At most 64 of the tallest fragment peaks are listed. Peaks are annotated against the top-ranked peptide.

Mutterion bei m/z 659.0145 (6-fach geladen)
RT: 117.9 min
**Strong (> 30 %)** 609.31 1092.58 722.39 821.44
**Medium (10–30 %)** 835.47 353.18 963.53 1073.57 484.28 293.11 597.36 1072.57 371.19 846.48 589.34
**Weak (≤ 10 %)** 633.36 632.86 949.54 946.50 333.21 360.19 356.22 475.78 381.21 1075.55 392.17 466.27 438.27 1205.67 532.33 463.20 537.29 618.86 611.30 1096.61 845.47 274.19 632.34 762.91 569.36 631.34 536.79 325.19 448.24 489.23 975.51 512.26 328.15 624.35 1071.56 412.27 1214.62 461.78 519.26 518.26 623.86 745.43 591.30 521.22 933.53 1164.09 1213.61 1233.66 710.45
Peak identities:
- 333.21: y(3) +SVK
- 448.24: y(4) +D
- 611.30: y(5) +Y
- 821.44: y(7) +PL
- 949.54: y(8) +K
- 1096.61: y(9) +F
- 1233.66: y(10) +H
- 412.27: b(3) +RVR
- 475.78: b(8)²⁺
- 532.33: b(9)²⁺ +L
- 589.34: b(10)²⁺ +N
- 632.86: b(11)²⁺ +S
- 762.91: b(13)²⁺ +PY
- 1072.57: b(18)²⁺
- 466.27: y(8)-H2O²⁺
- 933.53: b(8)-NH3
- 623.86: b(11)-H2O²⁺
- 624.35: b(11)-NH3²⁺
- 353.18: internal QEL-H2O
- 360.19: internal PYV
- 371.19: internal QEL
- 489.23: internal PLYD
- 521.22: internal YELD
- 633.36: b(11)²⁺ M+1
ID: RVRPIAQELNSPYVYELDVSKEEHFKPLYDSVK
Reliability: very likely, 90%
Modifications: none
Precursor mass error: +0.3 ppm
Matched intensity: 30%
Protein: Enoyl-[acyl-carrier-protein] reductase [NADH] (fabI, A0A086RSH0)
Protein's organism: Helicobacter pylori
Neutral mass: 3948.043 Da

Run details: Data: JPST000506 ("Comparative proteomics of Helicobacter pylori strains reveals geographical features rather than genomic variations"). Sample conditions: organism: Helicobacter pylori. Proteolytic enzyme: trypsin.